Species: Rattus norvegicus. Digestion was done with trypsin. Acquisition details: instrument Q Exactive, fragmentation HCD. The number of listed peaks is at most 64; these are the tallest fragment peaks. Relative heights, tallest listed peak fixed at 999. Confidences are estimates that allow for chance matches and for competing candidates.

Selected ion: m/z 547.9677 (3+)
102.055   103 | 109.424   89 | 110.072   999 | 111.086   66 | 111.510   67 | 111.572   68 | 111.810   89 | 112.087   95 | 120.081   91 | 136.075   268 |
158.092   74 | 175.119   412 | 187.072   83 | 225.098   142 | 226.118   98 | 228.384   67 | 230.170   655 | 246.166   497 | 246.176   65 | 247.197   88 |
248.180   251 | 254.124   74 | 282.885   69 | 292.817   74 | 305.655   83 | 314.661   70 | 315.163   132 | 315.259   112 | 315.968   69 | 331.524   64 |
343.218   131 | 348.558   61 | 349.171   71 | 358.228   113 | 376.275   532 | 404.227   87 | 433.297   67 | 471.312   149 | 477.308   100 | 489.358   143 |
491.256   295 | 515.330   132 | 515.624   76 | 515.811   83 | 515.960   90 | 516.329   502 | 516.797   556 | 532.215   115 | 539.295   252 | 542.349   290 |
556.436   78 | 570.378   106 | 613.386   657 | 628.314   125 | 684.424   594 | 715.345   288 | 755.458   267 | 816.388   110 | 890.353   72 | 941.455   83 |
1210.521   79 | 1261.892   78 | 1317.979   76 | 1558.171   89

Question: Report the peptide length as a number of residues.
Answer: 16 residues in total.

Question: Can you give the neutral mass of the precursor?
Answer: M = (m/z − 1.00728) × 3 = 1640.881 Da.

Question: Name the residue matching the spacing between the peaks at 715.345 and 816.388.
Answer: Peak-to-peak difference 101.043; matches threonine (T), residue mass 101.048.

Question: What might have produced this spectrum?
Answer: [TMT6plex]-LAGAAAAATSHSAASR
Confidence in the match: high

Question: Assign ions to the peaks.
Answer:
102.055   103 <?> | 109.424   89 <?> | 110.072   999 <imm H> | 111.086   66 <?> | 111.510   67 <?> | 111.572   68 <?> | 111.810   89 <?> | 112.087   95 <imm R-NH3> | 120.081   91 <?> | 136.075   268 <?> |
158.092   74 <y1-NH3+> | 175.119   412 <y1+> | 187.072   83 <?> | 225.098   142 <internal SH> | 226.118   98 <?> | 228.384   67 <?> | 230.170   655 <cleaved tag> | 246.166   497 <?> | 246.176   65 <?> | 247.197   88 <?> |
248.180   251 <?> | 254.124   74 <?> | 282.885   69 <?> | 292.817   74 <?> | 305.655   83 <y6-H2O++> | 314.661   70 <y6++> | 315.163   132 <internal AAAT> | 315.259   112 <a1+> | 315.968   69 <?> | 331.524   64 <?> |
343.218   131 <?> | 348.558   61 <?> | 349.171   71 <y7-H2O++> | 358.228   113 <?> | 376.275   532 <?> | 404.227   87 <y4+> | 433.297   67 <?> | 471.312   149 <b3+> | 477.308   100 <?> | 489.358   143 <?> |
491.256   295 <y5+> | 515.330   132 <?> | 515.624   76 <?> | 515.811   83 <?> | 515.960   90 <?> | 516.329   502 <?> | 516.797   556 <?> | 532.215   115 <?> | 539.295   252 <?> | 542.349   290 <b4+> |
556.436   78 <?> | 570.378   106 <?> | 613.386   657 <b5+> | 628.314   125 <y6+> | 684.424   594 <b6+> | 715.345   288 <y7+> | 755.458   267 <b7+> | 816.388   110 <y8+> | 890.353   72 <?> | 941.455   83 <?> |
1210.521   79 <?> | 1261.892   78 <?> | 1317.979   76 <?> | 1558.171   89 <?>

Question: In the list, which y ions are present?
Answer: y1, y4, y5, y6, y7 and y8.